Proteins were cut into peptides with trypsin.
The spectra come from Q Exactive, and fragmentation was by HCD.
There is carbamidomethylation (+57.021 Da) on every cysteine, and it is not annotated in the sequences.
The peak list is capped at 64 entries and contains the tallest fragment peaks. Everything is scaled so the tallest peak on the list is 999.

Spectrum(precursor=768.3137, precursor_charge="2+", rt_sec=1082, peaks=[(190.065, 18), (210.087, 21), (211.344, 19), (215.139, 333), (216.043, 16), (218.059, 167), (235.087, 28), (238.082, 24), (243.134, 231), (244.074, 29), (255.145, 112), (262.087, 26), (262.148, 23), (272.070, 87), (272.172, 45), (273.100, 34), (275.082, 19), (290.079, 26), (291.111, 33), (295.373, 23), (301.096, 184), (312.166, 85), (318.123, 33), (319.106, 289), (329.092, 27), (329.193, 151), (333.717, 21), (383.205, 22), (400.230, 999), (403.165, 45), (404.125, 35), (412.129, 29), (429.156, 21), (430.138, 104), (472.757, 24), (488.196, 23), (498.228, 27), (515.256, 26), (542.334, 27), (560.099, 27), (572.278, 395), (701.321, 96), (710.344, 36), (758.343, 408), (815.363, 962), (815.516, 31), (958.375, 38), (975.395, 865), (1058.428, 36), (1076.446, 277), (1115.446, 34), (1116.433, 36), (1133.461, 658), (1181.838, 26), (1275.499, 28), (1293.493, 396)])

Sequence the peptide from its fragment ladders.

The precursor is at m/z 768.3137, its charge is 2+, and its neutral mass is 1534.613 Da.

Starting from water plus a proton (19.018), the y series reads from the C-terminus:
y2 272.172: +253.154 = perhaps P + R (order unknown)
y3 329.193: +57.021 = G
y4 400.230: +71.037 = A
y5 515.256: +115.026 = D
y6 572.278: +57.022 = G
y7 701.321: +129.043 = E
y8 758.343: +57.022 = G
y9 815.363: +57.020 = G
y10 975.395: +160.032 = C(+57.02)
y11 1076.446: +101.051 = T
y12 1133.461: +57.015 = G
y13 1293.493: +160.032 = C(+57.02)
MH+ exceeds the last y ion by 242.13, corresponding to perhaps E + L/I, or K + N (order unknown)

b series, N-terminal end first, starting from the mass of a proton (1.007):
b2 243.134: +242.127 = perhaps E + L/I, or K + N (order unknown)
b3 403.165: +160.031 = C(+57.02)

Reading, N- to C-terminus: <242.127>CGTCGGEGDAG<253.154> (unresolved stretches are given as masses).

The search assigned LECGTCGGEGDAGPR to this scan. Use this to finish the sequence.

- LE: calculated 242.127, observed 242.127
- PR: calculated 253.154, observed 253.154
Total: 1534.614 Da calculated, 1534.613 Da from the precursor.

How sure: 99%
Peak identities: 272.172 -> y2; 329.193 -> y3; 400.230 -> y4; 515.256 -> y5; 572.278 -> y6; 701.321 -> y7; 758.343 -> y8; 815.363 -> y9; 975.395 -> y10; 488.196 -> y10++; 1076.446 -> y11; 1133.461 -> y12; 1293.493 -> y13; 243.134 -> b2; 403.165 -> b3; 255.145 -> y2-NH3; 312.166 -> y3-NH3; 383.205 -> y4-NH3; 498.228 -> y5-NH3; 958.375 -> y10-NH3; 1058.428 -> y11-H2O; 1115.446 -> y12-H2O; 1116.433 -> y12-NH3; 215.139 -> a2; 190.065 -> internal-CG-CO; 218.059 -> internal-CG; 244.074 -> internal-TC-H2O; 262.087 -> internal-TC; 272.070 -> internal-EC-H2O; 275.082 -> internal-CGG; 290.079 -> internal-EC; 301.096 -> internal-CGT-H2O; 319.106 -> internal-CGT; 404.125 -> internal-CGGE